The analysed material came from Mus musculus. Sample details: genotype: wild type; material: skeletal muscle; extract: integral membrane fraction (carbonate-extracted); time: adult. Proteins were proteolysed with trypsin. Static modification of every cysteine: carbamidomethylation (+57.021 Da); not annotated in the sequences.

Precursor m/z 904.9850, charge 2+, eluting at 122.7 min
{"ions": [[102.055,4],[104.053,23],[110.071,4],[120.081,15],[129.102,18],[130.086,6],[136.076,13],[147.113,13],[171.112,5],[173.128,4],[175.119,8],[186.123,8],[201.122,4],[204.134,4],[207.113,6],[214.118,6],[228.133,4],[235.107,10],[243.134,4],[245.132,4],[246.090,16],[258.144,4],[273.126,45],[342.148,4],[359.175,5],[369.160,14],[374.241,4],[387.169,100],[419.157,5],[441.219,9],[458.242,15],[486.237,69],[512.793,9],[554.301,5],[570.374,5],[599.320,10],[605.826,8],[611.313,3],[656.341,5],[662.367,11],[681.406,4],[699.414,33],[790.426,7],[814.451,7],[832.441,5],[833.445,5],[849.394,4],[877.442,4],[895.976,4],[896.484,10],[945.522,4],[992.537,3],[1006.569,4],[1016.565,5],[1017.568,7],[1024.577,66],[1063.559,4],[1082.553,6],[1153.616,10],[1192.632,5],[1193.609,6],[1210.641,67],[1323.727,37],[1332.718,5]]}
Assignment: (fo)-IMNVIGEPIDERGPIK [90%]
Elemental formula: C79H133N21O25S
Calculated monoisotopic mass: 1807.9502 Da
Bonds covered: 9 of 15
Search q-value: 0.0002
Protein's organism: Mus musculus
Neutral mass: 1807.955 Da
Fragment annotation: b3 387.169, b4 486.237, y11 1210.641, y9 1024.577, b2 273.126, y12 1323.727, y6 699.414, Imm-M 104.053, y1-H2O 129.102, MN internal 246.090, a4 458.242, b3-H2O 369.160, y1 147.113, y12(2+) 662.367, b5 599.320, y10 1153.616, y9(2+) 512.793, y11(2+) 605.826, NV-CO internal 186.123, y1-NH3 130.086, y11-NH3 1193.609, NV internal 214.118, b6 656.341, y5 570.374, y11-H2O 1192.632, a3 359.175, IG internal 171.112, prec-H2O(2+) 895.976, a2 245.132, Imm-E 102.055, y9-H2O 1006.569, y6-H2O 681.406, PIDER internal 611.313